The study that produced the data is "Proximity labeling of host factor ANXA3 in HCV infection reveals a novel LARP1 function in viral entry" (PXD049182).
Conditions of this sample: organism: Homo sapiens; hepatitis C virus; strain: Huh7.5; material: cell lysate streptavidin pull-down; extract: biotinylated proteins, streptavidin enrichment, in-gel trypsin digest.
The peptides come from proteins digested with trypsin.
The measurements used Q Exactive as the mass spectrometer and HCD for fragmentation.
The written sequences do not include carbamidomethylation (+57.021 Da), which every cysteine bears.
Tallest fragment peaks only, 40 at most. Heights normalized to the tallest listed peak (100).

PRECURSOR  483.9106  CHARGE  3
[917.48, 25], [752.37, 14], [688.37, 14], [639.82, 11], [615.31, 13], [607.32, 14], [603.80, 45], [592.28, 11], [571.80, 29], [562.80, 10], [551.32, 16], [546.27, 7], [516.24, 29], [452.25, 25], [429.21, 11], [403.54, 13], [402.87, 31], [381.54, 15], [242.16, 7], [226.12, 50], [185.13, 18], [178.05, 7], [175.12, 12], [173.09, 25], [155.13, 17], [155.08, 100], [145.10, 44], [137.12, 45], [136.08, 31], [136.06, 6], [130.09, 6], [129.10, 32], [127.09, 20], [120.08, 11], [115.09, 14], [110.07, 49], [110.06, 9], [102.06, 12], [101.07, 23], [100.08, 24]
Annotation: y1+ +R(+10) at 185.13; y3+ +PM(ox) at 429.21; y4+ +S at 516.24; y5+ +V at 615.31; y6+ +H at 752.37; y10++ at 603.80; y10+++ at 402.87; b2+ +AT at 173.09; y4-CH4SO+ at 452.25; y5-CH4SO+ at 551.32; y8-CH4SO+ at 917.48; y9-H2O++ at 546.27; y10-CH4SO++ at 571.80; b2-H2O+ at 155.08; b3-H2O+ at 226.12; a2+ at 145.10; internal PQTQH at 592.28; imm. Q at 101.07; imm. H at 110.07
Putative peptide: ATAPQTQHVSPM(ox)R(+10), high, 98%
Modified residues: oxidation on M12 and a heavy SILAC label on R13 | Precursor mass error: +2.1 ppm | Share of listed intensity explained: 63% | Bonds covered: 7 of 12 | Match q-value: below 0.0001 | Order not fixed by the main ion series: A1-T2, P4-Q7, P11-M12